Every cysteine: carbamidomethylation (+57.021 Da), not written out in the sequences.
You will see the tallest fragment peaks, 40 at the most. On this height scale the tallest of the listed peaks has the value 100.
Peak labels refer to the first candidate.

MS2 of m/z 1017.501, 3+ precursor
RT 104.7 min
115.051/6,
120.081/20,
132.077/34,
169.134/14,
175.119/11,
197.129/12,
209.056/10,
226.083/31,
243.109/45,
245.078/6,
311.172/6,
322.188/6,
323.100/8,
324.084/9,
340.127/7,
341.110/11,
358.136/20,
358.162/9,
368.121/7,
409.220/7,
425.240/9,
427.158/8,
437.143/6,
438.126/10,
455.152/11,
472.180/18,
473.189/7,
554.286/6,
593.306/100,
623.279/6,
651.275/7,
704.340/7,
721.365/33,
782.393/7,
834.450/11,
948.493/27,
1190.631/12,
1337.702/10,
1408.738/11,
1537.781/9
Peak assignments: 175.119: y1 +R; 322.188: y2 +F; 409.220: y3 +S; 593.306: y5 +PS; 721.365: y6 +Q; 834.450: y7 +I; 948.493: y8 +N; 1190.631: y9 +K[GG]; 1337.702: y10 +F; 1408.738: y11 +A; 1537.781: y12 +E; 243.109: b2 +NQ; 358.136: b3 +D; 472.180: b4 +N; 704.340: y6-NH3; 226.083: b2-NH3; 340.127: b3-H2O; 341.110: b3-NH3; 455.152: b4-NH3; 651.275: b6-NH3; 169.134: int(PV-CO); 197.129: int(PV); 245.078: int(DE); 311.172: int(NPV); 358.162: int(IDE); 425.240: int(PVID); 473.189: int(DEID); 554.286: int(PVIDE); 120.081: imm. F
Peptide: NQDNPVIDEIDFLEAFK[GG]NIQPSSFR
Estimated confidence: near certain
Modified residues: a diglycine remnant of ubiquitin on K17
Formula: C135H204N36O45
Theoretical neutral mass: 3049.4781 Da
Share of listed intensity explained: 81%
Backbone bonds with an ion: 14 of 24
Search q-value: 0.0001
Source protein: ATPase family gene 2 protein homolog B (AFG2B, Q9BVQ7)
Species: Homo sapiens
Neutral mass: 3049.481 Da
Order taken from the database: N1-Q2, P5-L13, P21-S22

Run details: Material from Homo sapiens was analysed. The study develops a data-independent acquisition workflow for antibody-enriched diGly (ubiquitin remnant) peptides and applies it to TNF signaling and the circadian ubiquitinome in human cell lines. Recorded for this sample: strain: U2OS; material: cells; treatment: MG132 (proteasome inhibitor); dose: 10 µM; time: 4 h; medium: DMEM with 10% fetal bovine serum; extract: diGly (K-ε-GG) antibody enrichment; fraction: pool P1. The peptides come from proteins digested with trypsin. Tandem mass spectra were obtained on Q Exactive by means of HCD fragmentation.